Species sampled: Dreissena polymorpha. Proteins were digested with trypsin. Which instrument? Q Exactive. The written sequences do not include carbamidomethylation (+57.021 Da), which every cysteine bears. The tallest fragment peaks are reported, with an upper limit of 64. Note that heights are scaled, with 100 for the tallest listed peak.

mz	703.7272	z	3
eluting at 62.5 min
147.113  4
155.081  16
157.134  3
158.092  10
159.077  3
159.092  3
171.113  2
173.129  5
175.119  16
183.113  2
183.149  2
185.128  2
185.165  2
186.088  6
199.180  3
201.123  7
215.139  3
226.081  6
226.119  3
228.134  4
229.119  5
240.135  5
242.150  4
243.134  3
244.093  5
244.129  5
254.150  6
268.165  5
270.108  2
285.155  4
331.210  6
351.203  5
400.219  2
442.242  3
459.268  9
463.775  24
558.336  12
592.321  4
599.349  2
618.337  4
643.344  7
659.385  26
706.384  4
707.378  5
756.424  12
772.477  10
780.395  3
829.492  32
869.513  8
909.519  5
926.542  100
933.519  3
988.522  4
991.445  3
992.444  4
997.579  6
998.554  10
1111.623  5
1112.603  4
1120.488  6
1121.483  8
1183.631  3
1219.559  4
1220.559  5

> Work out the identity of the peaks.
{"PG internal": 155.081, "y1-NH3": 158.092, "b2": 159.077, "GL internal": 171.113, "SL-CO internal": 173.129, "y1": 175.119, "SL-H2O internal": 183.113, "NA internal": 186.088, "SL internal": 201.123, "LT internal": 215.139, "EN-H2O internal": 226.081, "APG internal": 226.119, "VQ internal": 228.134, "DL internal": 229.119, "LQ internal": 242.150, "IE internal": 243.134, "EN internal": 244.093, "KD internal": 244.129, "b3-H2O": 254.150, "PGL internal": 268.165, "VQG internal": 285.155, "y3": 331.210, "b4": 400.219, "y4-NH3": 442.242, "y4": 459.268, "y9++": 463.775, "y5": 558.336, "b11++": 592.321, "b6": 643.344, "y6": 659.385, "b7": 756.424, "y8": 829.492, "b8": 869.513, "y9-NH3": 909.519, "y9": 926.542, "y10": 997.579, "b9": 998.554, "y11": 1111.623, "b10": 1112.603, "b11": 1183.631}

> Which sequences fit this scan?
ASLQKDLIENAPGLTVQGVR 0.99

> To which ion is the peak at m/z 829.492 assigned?
It is y8 at m/z 829.492: the last 8 residues (GLTVQGVR), charge 1+.

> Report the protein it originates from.
Band 7 domain-containing protein (DPMN_035263, A0A9D4M980), residues 167 to 186.

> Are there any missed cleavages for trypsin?
Uncut after K5; total 1.

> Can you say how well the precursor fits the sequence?
Calculated m/z 703.7269 implies an error of +0.4 ppm.